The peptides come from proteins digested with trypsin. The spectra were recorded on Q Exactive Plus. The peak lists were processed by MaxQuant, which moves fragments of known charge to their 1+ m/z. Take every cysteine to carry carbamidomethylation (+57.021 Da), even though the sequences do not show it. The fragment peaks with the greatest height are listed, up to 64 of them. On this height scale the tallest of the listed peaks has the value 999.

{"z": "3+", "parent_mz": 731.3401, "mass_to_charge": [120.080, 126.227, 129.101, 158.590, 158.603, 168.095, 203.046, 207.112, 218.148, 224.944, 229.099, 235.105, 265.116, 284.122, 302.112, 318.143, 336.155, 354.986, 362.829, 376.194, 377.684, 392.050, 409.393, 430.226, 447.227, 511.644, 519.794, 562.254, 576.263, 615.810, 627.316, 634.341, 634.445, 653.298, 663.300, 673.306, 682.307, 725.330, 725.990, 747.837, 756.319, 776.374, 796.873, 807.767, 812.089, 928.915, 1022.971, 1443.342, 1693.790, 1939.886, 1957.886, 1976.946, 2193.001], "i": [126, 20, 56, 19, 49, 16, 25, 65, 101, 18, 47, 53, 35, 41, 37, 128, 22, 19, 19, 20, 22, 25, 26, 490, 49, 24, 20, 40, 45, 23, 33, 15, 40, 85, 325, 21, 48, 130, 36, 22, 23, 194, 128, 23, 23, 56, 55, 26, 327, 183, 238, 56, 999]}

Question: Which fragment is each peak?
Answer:
| m/z | ion |
|---|---|
| 376.19 | y4 |
| 447.23 | y5 |
| 576.26 | y6 |
| 663.30 | y7 |
| 776.37 | y8 |
| 796.87 | y15²⁺ |
| 1693.79 | y16 |
| 928.92 | y17²⁺ |
| 1957.89 | y18 |
| 1022.97 | y19²⁺ |
| 235.11 | b2 |
| 336.16 | b3 |
| 1939.89 | y18-H2O |
| 318.14 | b3-H2O |
| 207.11 | a2 |
| 725.33 | parent-H2O³⁺ |
| 265.12 | internal TY |
| 120.08 | F immonium |

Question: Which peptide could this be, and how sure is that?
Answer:
1. FSTYTSDKDENKLSEASGGR (prob. 0.99)

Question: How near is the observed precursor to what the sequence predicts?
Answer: A theoretical m/z of 731.3416 puts the error at -2.0 ppm.

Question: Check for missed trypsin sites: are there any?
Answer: 2 skipped, after K8 and K12.

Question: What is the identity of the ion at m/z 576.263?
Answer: Ion: y6. m/z: 576.263. Corresponds to the last 6 residues (EASGGR), charge 1+.